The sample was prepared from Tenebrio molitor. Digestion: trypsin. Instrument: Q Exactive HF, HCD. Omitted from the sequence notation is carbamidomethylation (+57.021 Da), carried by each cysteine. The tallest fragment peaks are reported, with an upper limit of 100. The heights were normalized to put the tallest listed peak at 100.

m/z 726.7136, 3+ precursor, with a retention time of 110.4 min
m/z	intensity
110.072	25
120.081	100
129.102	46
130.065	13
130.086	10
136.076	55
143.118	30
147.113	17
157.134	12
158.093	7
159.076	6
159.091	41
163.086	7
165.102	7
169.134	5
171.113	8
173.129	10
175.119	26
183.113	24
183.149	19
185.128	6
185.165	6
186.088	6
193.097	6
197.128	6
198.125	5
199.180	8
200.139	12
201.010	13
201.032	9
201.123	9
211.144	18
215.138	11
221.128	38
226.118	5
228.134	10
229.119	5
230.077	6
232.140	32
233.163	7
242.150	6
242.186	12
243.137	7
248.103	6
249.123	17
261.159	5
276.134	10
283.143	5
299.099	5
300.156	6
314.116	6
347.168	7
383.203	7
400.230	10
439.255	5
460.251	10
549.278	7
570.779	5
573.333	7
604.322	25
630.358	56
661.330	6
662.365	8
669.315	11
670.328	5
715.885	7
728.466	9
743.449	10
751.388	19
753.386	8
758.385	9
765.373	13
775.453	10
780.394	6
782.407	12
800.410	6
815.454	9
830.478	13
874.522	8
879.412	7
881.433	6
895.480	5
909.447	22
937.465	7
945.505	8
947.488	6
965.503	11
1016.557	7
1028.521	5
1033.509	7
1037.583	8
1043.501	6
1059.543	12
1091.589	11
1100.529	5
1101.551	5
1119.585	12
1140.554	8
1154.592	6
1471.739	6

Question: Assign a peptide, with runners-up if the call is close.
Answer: {"TFFIRDEPINDSIGLLDGR": "secure"}

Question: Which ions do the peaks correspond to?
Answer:
120.08,immonium F
158.09,y1-NH3
175.12,y1
221.13,a2
232.14,y2
249.12,b2
347.17,y3
460.25,y4
573.33,y5
630.36,y6
743.45,y7
780.39,b6
830.48,y8
909.45,b7
945.51,y9
965.50,y17++
1059.54,y10
1091.59,a9
1119.59,b9